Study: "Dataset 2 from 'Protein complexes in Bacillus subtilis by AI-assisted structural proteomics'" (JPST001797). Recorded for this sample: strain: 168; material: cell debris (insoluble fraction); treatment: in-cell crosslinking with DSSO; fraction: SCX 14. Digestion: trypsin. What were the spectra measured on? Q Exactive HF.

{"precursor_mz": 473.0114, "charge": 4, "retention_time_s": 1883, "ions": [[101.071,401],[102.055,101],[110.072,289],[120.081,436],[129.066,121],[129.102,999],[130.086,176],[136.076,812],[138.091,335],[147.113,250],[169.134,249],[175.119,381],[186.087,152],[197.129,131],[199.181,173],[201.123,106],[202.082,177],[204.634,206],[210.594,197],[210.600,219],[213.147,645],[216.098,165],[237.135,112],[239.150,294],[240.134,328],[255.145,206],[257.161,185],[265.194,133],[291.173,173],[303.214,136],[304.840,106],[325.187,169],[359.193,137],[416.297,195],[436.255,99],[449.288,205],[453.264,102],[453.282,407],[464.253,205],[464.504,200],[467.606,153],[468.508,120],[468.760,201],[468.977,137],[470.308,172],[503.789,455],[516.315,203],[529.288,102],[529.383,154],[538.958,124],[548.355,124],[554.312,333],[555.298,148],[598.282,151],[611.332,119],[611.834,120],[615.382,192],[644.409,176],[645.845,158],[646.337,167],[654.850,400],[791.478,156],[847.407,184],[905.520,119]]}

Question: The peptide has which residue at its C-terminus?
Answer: Residue: arginine (R).

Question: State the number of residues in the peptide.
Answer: 16 residues in total.

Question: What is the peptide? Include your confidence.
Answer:
1. KQPVQSNTTNFDILKR - 0.99

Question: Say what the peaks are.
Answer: 175.119: y1, 303.214: y2, 416.297: y3, 529.383: y4, 265.194: y4^2, 644.409: y5, 791.478: y6, 905.520: y7, 453.264: y7^2, 503.789: y8^2, 554.312: y9^2, 611.332: y10^2, 654.850: y11^2, 257.161: b2, 453.282: b4, 291.173: b5^2, 645.845: y11-H2O^2, 646.337: y11-NH3^2, 239.150: b2-H2O, 240.134: b2-NH3, 120.081: b2-H2O^2, 436.255: b4-NH3, 468.508: precursor-H2O^4, 468.760: precursor-NH3^4, 325.187: int QPV, 101.071: imm Q, 611.834: y10^2 M+1

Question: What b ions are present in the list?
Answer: b2, b4 and b5.